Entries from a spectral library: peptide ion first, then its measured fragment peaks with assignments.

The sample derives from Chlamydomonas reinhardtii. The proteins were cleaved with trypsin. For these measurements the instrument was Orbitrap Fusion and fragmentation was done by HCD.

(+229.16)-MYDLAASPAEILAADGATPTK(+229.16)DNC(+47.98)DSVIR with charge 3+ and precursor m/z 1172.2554
109.052, 237;
116.070, 188;
141.102, 241 int. PA-28;
169.098, 849 int. PA;
173.479, 397;
175.119, 4551 y1;
230.171, 937 whole tag;
256.129, 305 int. ASP;
270.145, 366 int. ATP;
271.176, 481 y2-17;
288.203, 8457 y2;
298.140, 3840 int. PAE;
315.130, 192 int. AADG;
361.212, 586 b1;
383.230, 268;
385.172, 1087 int. SPAE;
387.272, 2247 y3;
411.225, 900 int. PAEI;
412.218, 505;
447.734, 410;
456.209, 233;
456.296, 249 y4-18;
474.304, 5952 y4;
482.246, 586;
491.252, 646;
498.253, 284;
524.272, 483 b2;
530.771, 585;
539.779, 245;
556.368, 600 int. PTK(+229.16);
566.288, 195;
569.294, 192;
571.319, 305 y5-18;
575.295, 915;
589.332, 3552 y5;
595.344, 263 int. PAEILA;
630.810, 431;
639.303, 3022 b3;
639.817, 1268;
640.314, 2100;
657.414, 261 int. TPTK(+229.16);
663.830, 234 y9^2;
664.344, 233;
671.394, 623 int. PTK(+229.16)D;
682.371, 201;
696.359, 834;
740.321, 370 y6;
752.388, 2162 b4;
752.900, 359;
753.879, 630 y11-18^2;
754.380, 991 y11-18^2 M+1;
762.882, 3438 y11^2;
772.427, 218;
785.446, 605;
788.924, 237;
795.422, 198;
796.399, 203;
804.400, 234 y12-18^2;
813.406, 759 y12^2;
823.424, 3882 b5;
828.481, 344;
853.355, 244;
854.335, 242;
868.442, 217;
894.461, 5830 b6;
900.504, 306;
953.500, 558 a7;
954.488, 206;
963.484, 1965 b7-18;
969.386, 309;
980.496, 290;
981.493, 10000 b7;
1034.439, 177;
1051.458, 895;
1138.482, 279;
1145.260, 188;
1149.584, 800 b9;
1152.517, 275;
1209.564, 179;
1219.539, 285;
1237.556, 322;
1250.648, 233;
1251.656, 285;
1260.184, 206;
1260.646, 181;
1265.166, 268 b21-17^2;
1273.695, 307 b21^2;
1274.192, 609 b21^2 M+1;
1278.627, 2932 b10;
1322.678, 200 b22-17^2;
1326.651, 362 y9;
1331.704, 332;
1350.644, 204;
1388.717, 414;
1391.715, 1044 b11;
1401.236, 186;
1410.244, 420;
1410.718, 447;
1504.788, 200 b12;
1524.759, 397 y11
Reliability: 90%